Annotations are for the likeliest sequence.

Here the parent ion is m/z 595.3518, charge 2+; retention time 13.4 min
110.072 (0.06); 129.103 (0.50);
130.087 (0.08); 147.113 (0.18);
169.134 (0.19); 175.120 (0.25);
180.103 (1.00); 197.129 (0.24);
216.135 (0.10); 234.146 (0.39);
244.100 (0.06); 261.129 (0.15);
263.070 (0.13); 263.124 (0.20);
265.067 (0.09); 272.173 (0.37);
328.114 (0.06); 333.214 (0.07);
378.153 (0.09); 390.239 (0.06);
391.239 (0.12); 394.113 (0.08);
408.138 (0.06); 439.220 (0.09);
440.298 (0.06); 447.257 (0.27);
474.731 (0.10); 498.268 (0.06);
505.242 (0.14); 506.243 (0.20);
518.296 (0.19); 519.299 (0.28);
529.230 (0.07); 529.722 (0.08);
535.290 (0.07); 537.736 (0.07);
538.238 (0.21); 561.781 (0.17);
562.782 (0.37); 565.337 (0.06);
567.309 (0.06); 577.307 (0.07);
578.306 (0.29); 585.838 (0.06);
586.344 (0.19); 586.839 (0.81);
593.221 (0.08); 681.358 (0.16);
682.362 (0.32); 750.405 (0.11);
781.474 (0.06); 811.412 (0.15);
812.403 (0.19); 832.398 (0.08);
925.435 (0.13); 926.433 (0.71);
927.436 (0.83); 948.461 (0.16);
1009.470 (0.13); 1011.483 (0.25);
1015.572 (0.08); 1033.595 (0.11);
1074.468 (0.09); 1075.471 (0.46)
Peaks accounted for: [(175.120, "y1+"), (750.405, "y6+"), (1033.595, "y9+"), (440.298, "b4+"), (586.344, "p-H2O++"), (586.839, "p-NH3++"), (110.072, "Imm-H")]
Best hit: RGILPLNHNR (confidence 0.65); alternatively RGLLPLNHNR (confidence 0.25)
These differ only by I and L, which have the same mass.

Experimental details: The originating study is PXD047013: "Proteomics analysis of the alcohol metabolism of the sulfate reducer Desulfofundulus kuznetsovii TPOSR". The biological source of the sample is Desulfofundulus sp. TPOSR. The protein sample was treated with trypsin for digestion. How were the spectra acquired? On Orbitrap Exploris 480, using HCD.